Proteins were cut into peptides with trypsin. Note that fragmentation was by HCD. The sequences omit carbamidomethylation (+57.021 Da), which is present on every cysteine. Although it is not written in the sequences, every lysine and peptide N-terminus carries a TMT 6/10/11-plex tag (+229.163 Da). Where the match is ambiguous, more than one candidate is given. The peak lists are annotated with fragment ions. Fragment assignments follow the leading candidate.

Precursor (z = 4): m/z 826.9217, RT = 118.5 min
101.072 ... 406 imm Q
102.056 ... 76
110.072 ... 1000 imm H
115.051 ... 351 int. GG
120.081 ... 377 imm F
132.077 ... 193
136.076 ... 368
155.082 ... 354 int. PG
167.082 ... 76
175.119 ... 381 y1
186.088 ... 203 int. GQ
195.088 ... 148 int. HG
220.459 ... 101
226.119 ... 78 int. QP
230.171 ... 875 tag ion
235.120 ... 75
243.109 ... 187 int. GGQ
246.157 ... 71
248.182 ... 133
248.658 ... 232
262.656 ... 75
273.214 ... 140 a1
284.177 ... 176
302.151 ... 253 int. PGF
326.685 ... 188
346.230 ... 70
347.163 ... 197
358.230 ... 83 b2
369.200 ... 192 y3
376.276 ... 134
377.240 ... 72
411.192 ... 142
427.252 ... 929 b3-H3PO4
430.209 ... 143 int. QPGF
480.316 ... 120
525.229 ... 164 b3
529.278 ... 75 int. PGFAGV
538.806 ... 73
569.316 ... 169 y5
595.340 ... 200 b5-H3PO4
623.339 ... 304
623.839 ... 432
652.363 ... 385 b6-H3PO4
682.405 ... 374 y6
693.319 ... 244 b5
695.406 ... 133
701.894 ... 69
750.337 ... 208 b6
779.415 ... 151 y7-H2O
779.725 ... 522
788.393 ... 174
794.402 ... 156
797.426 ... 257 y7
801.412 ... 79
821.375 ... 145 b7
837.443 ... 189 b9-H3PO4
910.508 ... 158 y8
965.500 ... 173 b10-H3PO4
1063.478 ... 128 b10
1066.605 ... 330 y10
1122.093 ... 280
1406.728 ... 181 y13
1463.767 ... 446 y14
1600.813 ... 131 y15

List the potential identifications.
  AGS[Phospho]PAGAGGQPGFAGVLHGPQDGVIDLTVGHR (99%)

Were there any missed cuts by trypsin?
Missed cleavages: none.

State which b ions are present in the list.
b2, b3, b5, b6, b7 and b10.

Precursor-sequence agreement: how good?
Theoretical m/z = 826.9161, thus error = +6.8 ppm.

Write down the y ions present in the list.
y1, y3, y5, y6, y7, y8, y10, y13, y14 and y15.